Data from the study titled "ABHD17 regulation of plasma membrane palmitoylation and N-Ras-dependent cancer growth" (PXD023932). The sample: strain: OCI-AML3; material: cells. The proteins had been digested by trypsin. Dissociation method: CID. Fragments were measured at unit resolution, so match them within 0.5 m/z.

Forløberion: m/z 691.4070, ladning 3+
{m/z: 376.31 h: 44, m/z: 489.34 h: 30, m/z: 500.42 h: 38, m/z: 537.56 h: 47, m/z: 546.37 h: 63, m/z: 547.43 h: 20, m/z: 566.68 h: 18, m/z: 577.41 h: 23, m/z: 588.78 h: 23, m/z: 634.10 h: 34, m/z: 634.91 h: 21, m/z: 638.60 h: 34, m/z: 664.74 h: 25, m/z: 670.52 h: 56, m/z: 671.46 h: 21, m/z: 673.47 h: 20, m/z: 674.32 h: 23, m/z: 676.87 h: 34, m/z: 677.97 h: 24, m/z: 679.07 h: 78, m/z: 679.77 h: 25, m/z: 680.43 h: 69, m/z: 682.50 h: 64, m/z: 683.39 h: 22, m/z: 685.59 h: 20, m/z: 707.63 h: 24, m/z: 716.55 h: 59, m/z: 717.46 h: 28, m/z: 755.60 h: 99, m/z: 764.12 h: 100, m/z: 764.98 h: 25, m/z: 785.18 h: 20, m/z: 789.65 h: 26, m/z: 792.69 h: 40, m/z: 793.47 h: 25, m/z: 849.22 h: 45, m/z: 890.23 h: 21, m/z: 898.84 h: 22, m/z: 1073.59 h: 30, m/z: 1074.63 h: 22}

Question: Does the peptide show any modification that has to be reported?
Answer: Yes. To report: a TMT 6/10/11-plex tag on K6 and a TMT 6/10/11-plex tag on K14.

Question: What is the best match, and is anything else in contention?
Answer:
  YMEAFK[+229.1629]PFLGIGLK[+229.1629] | 0.99

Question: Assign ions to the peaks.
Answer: 376.31 is y1, 489.34 is y2, 546.37 is y3, 716.55 is y5, 1073.59 is y8, 537.56 is y8^2, 789.65 is y10^2, 500.42 is b6^2, 679.07 is b9^2, 764.12 is b11^2, 792.69 is b12^2, 849.22 is b13^2, 707.63 is b10^2 or y9-NH3^2, 685.59 is precursor-H2O^3, 547.43 is y3 isotope, 717.46 is y5 isotope, 1074.63 is y8 isotope

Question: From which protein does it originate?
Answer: Importin subunit beta-1 (KPNB1, Q14974), residues 646 to 659.

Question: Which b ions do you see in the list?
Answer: b6, b9, b11, b12 and b13.

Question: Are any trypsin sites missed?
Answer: The peptide contains none.